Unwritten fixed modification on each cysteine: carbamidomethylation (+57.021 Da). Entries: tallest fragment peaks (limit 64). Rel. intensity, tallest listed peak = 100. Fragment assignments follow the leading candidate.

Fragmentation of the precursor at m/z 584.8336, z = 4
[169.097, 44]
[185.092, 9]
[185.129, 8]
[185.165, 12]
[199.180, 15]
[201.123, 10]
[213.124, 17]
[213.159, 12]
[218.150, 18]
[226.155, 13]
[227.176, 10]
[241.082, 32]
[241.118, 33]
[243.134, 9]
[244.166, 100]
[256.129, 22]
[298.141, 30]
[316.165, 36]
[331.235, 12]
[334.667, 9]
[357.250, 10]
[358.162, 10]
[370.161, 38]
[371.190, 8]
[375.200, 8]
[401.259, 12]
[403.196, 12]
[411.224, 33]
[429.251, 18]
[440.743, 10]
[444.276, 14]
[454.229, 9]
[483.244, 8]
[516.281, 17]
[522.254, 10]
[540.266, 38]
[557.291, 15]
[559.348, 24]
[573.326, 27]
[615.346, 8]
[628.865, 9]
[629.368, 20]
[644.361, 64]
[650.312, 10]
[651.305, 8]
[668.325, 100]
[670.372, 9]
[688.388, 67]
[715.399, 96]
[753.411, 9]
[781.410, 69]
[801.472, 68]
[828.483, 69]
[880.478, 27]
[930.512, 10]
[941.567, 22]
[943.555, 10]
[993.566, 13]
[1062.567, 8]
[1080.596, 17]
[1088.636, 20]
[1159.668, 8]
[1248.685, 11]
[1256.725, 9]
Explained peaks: 169.097 (b2+); 185.092 (internal-SP); 185.129 (internal-LA); 185.165 (internal-IV-CO); 199.180 (internal-IL-CO); 201.123 (internal-LS); 213.159 (internal-IV); 226.155 (y2-H2O+); 227.176 (internal-IL); 243.134 (internal-EL); 244.166 (y2+); 256.129 (internal-SPA); 298.141 (b3+); 316.165 (internal-PAF); 357.250 (y3+); 371.190 (internal-LEQ); 403.196 (internal-SPAF); 411.224 (b4+); 429.251 (internal-PAFI); 522.254 (b5-H2O+); 540.266 (b5+); 573.326 (y5+); 628.865 (y12++); 644.361 (y6+); 650.312 (b6-H2O+); 651.305 (b6-NH3+); 668.325 (b6+); 715.399 (y7+); 753.411 (a7+); 781.410 (b7+); 828.483 (y8+); 880.478 (b8+); 941.567 (y9+); 993.566 (b9+); 1080.596 (b10+); 1088.636 (y10+); 1159.668 (y11+); 1248.685 (b12+); 1256.725 (y12+)
Peptide call: PAELEQIVLSPAFILAAESLPK
Chance of being right: 0.99
Modifications: none
Calculated monoisotopic mass: 2335.3039 Da
Precursor mass error: +0.6 ppm
Explained intensity: 68%
Bond coverage: 18 of 21
Order taken from the database: P1-A2, E18-S19, P21-K22

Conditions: Sample origin: Homo sapiens. Sample details: material: high-grade serous ovarian tumour tissue; clinical group: high-grade serous ovarian cancer. Note that fragmentation was by HCD.